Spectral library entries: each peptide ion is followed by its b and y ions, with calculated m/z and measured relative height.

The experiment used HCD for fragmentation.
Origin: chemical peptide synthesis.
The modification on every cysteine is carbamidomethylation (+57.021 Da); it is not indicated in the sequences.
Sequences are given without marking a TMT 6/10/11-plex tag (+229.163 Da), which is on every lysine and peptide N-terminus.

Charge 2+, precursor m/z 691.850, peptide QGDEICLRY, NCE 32
338.182: 90 [y2]; 358.229: 320 [b1]; 530.277: 789 [b3]; 601.313: 400 [b8++]; 659.320: 999 [b4];
724.381: 420 [y5]; 772.404: 749 [b5]; 853.424: 749 [y6]; 932.435: 659 [b6]; 968.451: 110 [y7];
1025.472: 549 [y8]; 1045.519: 190 [b7]

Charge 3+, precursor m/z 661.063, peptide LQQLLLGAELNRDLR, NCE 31
175.119: 54 [y1]; 288.203: 729 [y2]; 599.371: 27 [b3]; 712.456: 27 [b4]; 825.540: 27 [b5];
847.494: 999 [b13++]; 904.036: 27 [b14++]

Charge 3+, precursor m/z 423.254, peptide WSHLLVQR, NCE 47
175.119: 849 [y1]; 303.178: 200 [y2]; 320.674: 70 [b3++]; 402.246: 360 [y3]; 416.250: 919 [b1];
503.282: 999 [b2]; 515.330: 410 [y4]; 628.414: 170 [y5]; 640.340: 180 [b3]

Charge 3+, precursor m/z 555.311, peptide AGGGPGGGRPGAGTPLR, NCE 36
175.119: 999 [y1]; 288.203: 10 [y2]; 301.207: 160 [b1]; 358.229: 60 [b2]; 384.722: 280 [y8++];
385.256: 80 [y3]; 415.250: 90 [b3]; 448.749: 859 [b9++]; 462.772: 20 [y9++]; 472.272: 490 [b4];
486.303: 30 [y4]; 491.283: 20 [y10++]; 497.275: 20 [b10++]; 519.794: 20 [y11++]; 525.786: 10 [b11++];
543.325: 130 [y5]; 548.305: 20 [y12++]; 561.304: 40 [b12++]; 569.324: 20 [b5]; 589.815: 180 [b13++];
596.831: 50 [y13++]; 614.362: 80 [y6]; 625.342: 40 [y14++]; 626.346: 599 [b6]; 640.339: 769 [b14++];
653.852: 70 [y15++]; 671.383: 180 [y7]; 682.363: 320 [y16++]; 683.367: 160 [b7]; 688.865: 60 [b15++];
740.389: 140 [b8]; 745.407: 440 [b16++]; 768.436: 859 [y8]

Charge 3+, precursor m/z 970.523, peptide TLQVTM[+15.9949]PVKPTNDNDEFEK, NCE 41
331.218: 599 [b1]; 376.276: 579 [y1]; 444.302: 529 [b2]; 505.318: 190 [y2]; 572.361: 999 [b3];
652.387: 230 [y3]; 671.429: 390 [b4]; 772.477: 340 [b5]; 781.429: 280 [y4]; 896.456: 40 [y5];
897.967: 50 [y11++]; 919.512: 40 [b6]; 996.028: 40 [y13++]; 1010.499: 170 [y6]; 1125.526: 60 [y7];
1239.569: 70 [y8]; 1340.617: 30 [y9]; 1437.670: 230 [y10]

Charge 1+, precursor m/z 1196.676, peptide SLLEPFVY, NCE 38
182.081: 20 [y1]; 281.150: 30 [y2]; 317.202: 609 [b1]; 430.286: 999 [b2]; 525.271: 10 [y4];
543.370: 759 [b3]; 672.413: 579 [b4]; 769.466: 110 [b5]; 916.534: 80 [b6]; 1015.603: 20 [b7]

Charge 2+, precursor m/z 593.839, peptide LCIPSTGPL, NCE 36
229.155: 999 [y2]; 286.176: 170 [y3]; 343.254: 190 [b1]; 387.224: 40 [y4]; 503.285: 649 [b2];
571.309: 40 [y6]; 616.369: 899 [b3]; 713.422: 30 [b4]; 800.454: 190 [b5]; 901.501: 130 [b6];
958.523: 290 [b7]

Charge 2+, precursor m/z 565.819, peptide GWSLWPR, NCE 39
175.119: 310 [y1]; 272.172: 380 [y2]; 287.192: 160 [b1]; 458.251: 110 [y3]; 473.271: 140 [b2];
560.303: 599 [b3]; 571.335: 60 [y4]; 658.367: 120 [y5]; 673.387: 999 [b4]; 844.446: 70 [y6];
859.466: 300 [b5]